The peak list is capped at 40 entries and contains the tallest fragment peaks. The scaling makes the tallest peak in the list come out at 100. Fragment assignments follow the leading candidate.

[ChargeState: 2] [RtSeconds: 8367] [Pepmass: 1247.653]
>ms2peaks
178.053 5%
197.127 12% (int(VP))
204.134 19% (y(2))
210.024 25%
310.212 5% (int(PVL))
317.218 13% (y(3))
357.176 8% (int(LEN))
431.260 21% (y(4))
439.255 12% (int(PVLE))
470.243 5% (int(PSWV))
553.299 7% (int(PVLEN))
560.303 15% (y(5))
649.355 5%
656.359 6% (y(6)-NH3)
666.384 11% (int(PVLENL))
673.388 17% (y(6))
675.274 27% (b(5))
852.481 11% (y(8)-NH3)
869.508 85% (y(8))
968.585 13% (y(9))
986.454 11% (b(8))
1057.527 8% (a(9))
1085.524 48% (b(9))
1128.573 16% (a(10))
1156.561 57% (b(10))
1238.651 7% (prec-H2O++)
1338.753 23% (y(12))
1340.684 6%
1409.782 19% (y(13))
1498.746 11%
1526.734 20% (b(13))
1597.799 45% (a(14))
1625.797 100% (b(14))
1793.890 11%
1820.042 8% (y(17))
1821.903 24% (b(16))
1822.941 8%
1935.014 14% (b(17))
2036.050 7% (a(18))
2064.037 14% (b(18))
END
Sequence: [Gln->pyro-Glu]-QYERDPTLVAPSWVPVLENLGK
Confidence: 0.99
Alternatives: none in contention
Modified residues: cyclisation to pyroglutamate on the N-terminus | Formula: C115H176N28O34 | Calculated monoisotopic mass: 2493.2904 Da | Intensity explained: 91% | Bonds covered: 11 of 21 | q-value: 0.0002 | Observed mass: 2493.291 Da

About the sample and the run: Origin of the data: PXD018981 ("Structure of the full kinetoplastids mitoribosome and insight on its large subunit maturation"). Species listed for the study: Leishmania tarentolae and Trypanosoma cruzi cruzi. enzyme=trypsin. MS/MS acquired on Q Exactive.